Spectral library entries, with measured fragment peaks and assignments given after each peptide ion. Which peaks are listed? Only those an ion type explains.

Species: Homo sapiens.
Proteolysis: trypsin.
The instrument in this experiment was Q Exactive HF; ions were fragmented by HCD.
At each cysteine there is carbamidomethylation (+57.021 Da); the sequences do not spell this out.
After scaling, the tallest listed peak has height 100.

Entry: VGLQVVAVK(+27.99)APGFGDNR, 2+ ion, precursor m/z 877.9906
129.103:40 (a2)
175.120:83 (y1)
270.184:18 (b3)
289.162:37 (y2)
299.173:28 (int. GLQ)
398.242:56 (b4)
497.313:44 (b5)
665.317:13 (y6)
667.406:18 (b7)
762.360:80 (y7)
828.435:11 (y16²⁺)
833.397:55 (y8)
989.491:70 (y9)
1088.553:48 (y10)
1159.593:100 (y11)
1258.658:74 (y12)
1357.735:36 (y13)
Reliability: 90%

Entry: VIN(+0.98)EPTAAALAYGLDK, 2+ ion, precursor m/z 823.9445
129.103:40 (y1-H2O)
130.087:11 (y1-NH3)
136.076:47 (immonium Y)
147.114:19 (y1)
185.165:100 (a2)
213.161:45 (b2)
262.143:12 (y2)
328.189:51 (b3)
342.132:11 (int. N(+0.98)EP)
358.163:15 (int. IN(+0.98)E)
432.248:22 (y4)
595.311:32 (y5)
595.827:14 (y12²⁺)
666.354:33 (y6)
779.435:23 (y7)
815.424:20 (parent-NH3²⁺)
850.467:25 (y8)
921.502:30 (y9)
992.541:22 (y10)
1093.586:18 (y11)
1190.652:74 (y12)
1434.715:26 (y14)
Reliability: 99%